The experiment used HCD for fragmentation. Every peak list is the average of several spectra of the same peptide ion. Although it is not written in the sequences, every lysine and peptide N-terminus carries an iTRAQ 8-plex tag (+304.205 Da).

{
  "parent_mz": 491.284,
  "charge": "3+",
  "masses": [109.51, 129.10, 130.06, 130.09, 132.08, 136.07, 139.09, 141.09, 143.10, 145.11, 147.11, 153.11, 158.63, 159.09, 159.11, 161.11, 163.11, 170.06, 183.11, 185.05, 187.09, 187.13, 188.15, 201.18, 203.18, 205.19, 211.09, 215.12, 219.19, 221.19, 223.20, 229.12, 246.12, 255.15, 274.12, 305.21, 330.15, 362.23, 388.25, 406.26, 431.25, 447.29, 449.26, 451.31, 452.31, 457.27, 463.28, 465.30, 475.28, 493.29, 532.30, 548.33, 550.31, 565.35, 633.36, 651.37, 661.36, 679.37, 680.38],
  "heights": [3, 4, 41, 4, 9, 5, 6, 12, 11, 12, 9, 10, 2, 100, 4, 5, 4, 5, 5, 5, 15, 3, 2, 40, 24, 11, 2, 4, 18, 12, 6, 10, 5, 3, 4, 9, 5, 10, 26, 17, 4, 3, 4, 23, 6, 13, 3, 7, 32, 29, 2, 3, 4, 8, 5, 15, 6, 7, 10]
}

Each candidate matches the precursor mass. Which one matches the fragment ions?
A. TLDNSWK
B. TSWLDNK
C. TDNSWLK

B (TSWLDNK).

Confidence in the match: almost certain, 99%
Ions assigned: 159.09 -> immonium W | 229.12 -> LD internal | 246.12 -> SW-CO internal | 274.12 -> SW internal | 305.21 -> whole tag | 406.26 -> b1 | 451.31 -> y1 | 452.31 -> y1 isotope | 465.30 -> a2 | 475.28 -> b2-H2O | 493.29 -> b2 | 548.33 -> y2-NH3 | 565.35 -> y2 | 651.37 -> a3 | 661.36 -> b3-H2O | 679.37 -> b3 | 680.38 -> y3